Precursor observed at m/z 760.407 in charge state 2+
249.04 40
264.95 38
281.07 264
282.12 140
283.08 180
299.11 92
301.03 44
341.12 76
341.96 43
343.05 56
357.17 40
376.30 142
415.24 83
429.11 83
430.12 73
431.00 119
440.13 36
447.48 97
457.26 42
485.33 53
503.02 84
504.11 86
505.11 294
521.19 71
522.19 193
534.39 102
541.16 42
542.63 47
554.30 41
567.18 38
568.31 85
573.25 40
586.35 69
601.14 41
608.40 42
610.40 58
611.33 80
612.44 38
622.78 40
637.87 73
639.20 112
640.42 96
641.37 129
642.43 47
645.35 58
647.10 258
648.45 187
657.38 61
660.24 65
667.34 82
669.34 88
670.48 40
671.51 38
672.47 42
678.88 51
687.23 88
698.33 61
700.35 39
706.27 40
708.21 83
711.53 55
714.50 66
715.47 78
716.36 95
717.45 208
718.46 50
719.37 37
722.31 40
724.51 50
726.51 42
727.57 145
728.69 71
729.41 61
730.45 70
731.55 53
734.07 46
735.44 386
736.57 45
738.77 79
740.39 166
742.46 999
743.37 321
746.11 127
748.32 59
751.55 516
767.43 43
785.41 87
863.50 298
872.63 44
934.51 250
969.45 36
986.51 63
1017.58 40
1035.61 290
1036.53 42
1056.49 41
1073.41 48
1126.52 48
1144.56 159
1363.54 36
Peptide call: INAWTAQSNSAK(tmt)
Confidence: very strong
Modified residues: a TMT 6/10/11-plex tag on K12; Molecular formula: C63[13C]4H107N18[15N]O21; Calculated mass: 1518.7993 Da; Cleavages seen: 10 of 11; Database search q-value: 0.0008; Protein: Lactadherin (Mfge8, P21956); Protein's organism: Mus musculus; Residues the ladder does not order: I1-N2
Peak identities:
281.07  b3-H2O+
299.11  b3+
376.30  y1+
447.48  y2+
457.26  a4+
485.33  b4+
534.39  y3+
568.31  b5-H2O+
586.35  b5+
611.33  y9++
647.10  y10++
648.45  y4+
657.38  b6+
717.45  y5-H2O+
735.44  y5+
736.57  y5+ isotope
751.55  prec-H2O++
767.43  b7-H2O+
785.41  b7+
863.50  y6+
934.51  y7+
969.45  b9-NH3+
986.51  b9+
1017.58  y8-H2O+
1035.61  y8+
1036.53  y8+ isotope
1056.49  b10-NH3+
1126.52  b11-H2O+
1144.56  b11+

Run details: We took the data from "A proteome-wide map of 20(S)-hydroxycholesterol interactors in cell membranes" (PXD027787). In terms of species, the sample is from Mus musculus. A biotinylated, photoreactive chemoproteomics probe mimicking the osteogenic oxysterol 20(S)-hydroxycholesterol was used to map its protein interactors in membranes of living mouse fibroblasts. Probe pulldowns with competition by 20(S)-hydroxycholesterol and related sterols were quantified by TMT multiplexing or label-free analysis. The sample: strain: NIH3T3; material: cell lysate; extract: biotinylated 20(S)-hydroxycholesterol probe pulldown; method: TMT6plex labelling, real-time search. Peptides were produced with trypsin as the protease. For these spectra the fragmentation method was CID. MS2 resolution: low (0.5 m/z tolerance).